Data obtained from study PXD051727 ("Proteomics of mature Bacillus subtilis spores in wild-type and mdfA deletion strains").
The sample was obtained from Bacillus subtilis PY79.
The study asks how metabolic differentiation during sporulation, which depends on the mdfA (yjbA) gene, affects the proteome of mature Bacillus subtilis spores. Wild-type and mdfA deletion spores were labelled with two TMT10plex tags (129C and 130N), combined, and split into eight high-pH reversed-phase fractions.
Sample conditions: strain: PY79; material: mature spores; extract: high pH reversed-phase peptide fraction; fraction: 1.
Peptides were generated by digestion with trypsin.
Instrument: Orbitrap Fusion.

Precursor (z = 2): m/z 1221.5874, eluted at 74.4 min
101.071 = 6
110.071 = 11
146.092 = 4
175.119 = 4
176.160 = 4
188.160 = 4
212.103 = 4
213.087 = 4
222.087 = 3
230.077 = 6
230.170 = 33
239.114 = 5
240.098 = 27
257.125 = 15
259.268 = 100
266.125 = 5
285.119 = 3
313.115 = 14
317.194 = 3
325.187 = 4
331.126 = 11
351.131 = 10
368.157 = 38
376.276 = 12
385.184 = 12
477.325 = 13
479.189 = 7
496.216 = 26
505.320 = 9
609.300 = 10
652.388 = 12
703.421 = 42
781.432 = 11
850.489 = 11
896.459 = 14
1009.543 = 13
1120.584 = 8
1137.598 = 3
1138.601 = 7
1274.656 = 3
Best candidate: DNTLQYQTEAADELFPETK[TMT6plex]
Conf.: 75%
Could also be: nothing close
Measured neutral mass: 2441.160 Da
Peak labels: 101.071 is imm. Q, 230.077 is b(2)+, 230.170 is whole tag, 313.115 is b(3)-H2O+, 331.126 is b(3)+, 376.276 is y(1)+, 477.325 is y(2)+, 703.421 is y(4)+, 850.489 is y(5)+